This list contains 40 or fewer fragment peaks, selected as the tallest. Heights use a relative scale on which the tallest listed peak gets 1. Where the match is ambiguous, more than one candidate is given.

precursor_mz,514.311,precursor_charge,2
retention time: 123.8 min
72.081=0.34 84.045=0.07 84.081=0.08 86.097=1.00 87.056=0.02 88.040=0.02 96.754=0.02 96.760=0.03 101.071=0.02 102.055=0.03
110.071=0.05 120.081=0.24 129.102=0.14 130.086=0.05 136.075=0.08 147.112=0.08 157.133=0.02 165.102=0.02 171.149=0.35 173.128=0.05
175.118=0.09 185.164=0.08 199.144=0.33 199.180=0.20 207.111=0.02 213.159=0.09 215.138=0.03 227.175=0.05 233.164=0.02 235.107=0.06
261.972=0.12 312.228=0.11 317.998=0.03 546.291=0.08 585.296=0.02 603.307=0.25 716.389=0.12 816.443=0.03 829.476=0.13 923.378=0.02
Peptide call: VVLLGPTGSGK (0.99)
Modified residues: none; Calculated monoisotopic mass: 1026.6073 Da; Backbone bonds with an ion: 5 of 10; Stretches of unproven order: P6-G10
Marked peaks: 72.08: Imm-V, 84.08: Imm-K-NH3, 86.10: Imm-L/I, 129.10: y_1-H2O, 130.09: y_1-NH3, 147.11: y_1, 171.15: a_2, 185.16: internal VL-CO, 199.14: b_2, 199.18: internal LL-CO, 213.16: internal VL, 227.18: internal LL, 312.23: b_3, 546.29: y_6, 585.30: y_7-H2O, 603.31: y_7, 716.39: y_8, 829.48: y_9

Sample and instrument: Organism(s): Trichoplax sp. H2. Recorded for this sample: material: whole animals. Enzymatic digestion was performed using trypsin. Mass spectrometer: Q Exactive. Fragmentation method: HCD.